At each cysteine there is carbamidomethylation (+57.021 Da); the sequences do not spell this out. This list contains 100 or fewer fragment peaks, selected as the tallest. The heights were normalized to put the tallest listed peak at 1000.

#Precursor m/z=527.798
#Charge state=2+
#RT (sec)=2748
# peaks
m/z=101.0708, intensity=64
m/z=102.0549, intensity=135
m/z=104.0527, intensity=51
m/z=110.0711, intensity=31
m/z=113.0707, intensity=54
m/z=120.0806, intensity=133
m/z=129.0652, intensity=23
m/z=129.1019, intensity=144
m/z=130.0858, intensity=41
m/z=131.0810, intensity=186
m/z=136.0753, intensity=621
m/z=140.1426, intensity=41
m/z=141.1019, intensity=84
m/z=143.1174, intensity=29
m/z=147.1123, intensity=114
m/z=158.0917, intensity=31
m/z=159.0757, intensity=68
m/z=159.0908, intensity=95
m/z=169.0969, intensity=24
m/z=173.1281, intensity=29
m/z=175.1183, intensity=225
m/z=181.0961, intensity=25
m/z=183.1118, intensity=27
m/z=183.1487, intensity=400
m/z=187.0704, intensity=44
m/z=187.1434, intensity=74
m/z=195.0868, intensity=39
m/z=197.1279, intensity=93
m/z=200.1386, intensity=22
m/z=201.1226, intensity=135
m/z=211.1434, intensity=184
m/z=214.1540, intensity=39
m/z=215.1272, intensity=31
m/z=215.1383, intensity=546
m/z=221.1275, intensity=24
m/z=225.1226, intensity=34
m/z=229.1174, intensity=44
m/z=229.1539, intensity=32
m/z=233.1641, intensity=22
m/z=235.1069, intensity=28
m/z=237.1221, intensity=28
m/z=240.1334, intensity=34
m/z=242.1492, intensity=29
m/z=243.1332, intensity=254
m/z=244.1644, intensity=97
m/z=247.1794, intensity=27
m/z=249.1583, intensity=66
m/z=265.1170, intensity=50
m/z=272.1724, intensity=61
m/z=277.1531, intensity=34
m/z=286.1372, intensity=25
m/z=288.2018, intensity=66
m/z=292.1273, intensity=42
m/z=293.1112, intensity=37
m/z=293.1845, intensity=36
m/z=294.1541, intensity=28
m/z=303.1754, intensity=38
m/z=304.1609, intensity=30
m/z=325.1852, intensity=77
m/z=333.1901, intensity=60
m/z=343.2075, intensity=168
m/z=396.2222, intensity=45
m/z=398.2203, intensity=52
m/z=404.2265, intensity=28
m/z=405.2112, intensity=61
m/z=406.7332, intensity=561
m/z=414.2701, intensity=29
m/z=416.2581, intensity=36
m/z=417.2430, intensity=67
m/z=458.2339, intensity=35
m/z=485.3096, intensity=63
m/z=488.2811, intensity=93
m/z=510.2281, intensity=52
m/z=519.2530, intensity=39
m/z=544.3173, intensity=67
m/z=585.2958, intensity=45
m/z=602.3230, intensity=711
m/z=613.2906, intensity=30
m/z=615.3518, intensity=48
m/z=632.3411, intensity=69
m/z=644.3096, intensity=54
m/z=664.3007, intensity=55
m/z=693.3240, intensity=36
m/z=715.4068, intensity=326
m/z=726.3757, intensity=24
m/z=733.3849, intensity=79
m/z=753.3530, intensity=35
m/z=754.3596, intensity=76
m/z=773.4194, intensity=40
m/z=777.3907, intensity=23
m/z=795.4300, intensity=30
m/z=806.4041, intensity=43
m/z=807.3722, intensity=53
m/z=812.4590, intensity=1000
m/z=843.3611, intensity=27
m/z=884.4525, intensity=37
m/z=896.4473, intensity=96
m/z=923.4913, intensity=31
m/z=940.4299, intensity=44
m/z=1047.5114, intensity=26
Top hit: LEPLNALER (near certain, 99%)
Mods: none
Intensity explained: 51%
Bonds covered: 7 of 8
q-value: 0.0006
Protein: Myoferlin-like (LOC116304566, A0A6P8ISL3)
Measured neutral mass: 1053.581 Da
Explained peaks: y7 at 812.4590, y5 at 602.3230, y7++ at 406.7332, a2 at 215.1383, internal-PL-CO at 183.1487, y6 at 715.4068, b2 at 243.1332, y1 at 175.1183, internal-PL at 211.1434, imm E at 102.0549, y4 at 488.2811, internal-PLN at 325.1852, y3 at 417.2430, y7-NH3++ at 398.2203, internal-PLNA at 396.2222, y5-NH3 at 585.2958, b2-H2O at 225.1226, y1-NH3 at 158.0917, y8-H2O at 923.4913, y2 at 304.1609, y7-NH3 at 795.4300

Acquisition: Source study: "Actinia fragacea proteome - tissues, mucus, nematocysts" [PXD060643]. The specimen is from Actinia fragacea. The sample: material: nematocysts; extract: SDT buffer protein extract, trypsin digest. Proteins were digested with trypsin. For these measurements the instrument was Q Exactive HF.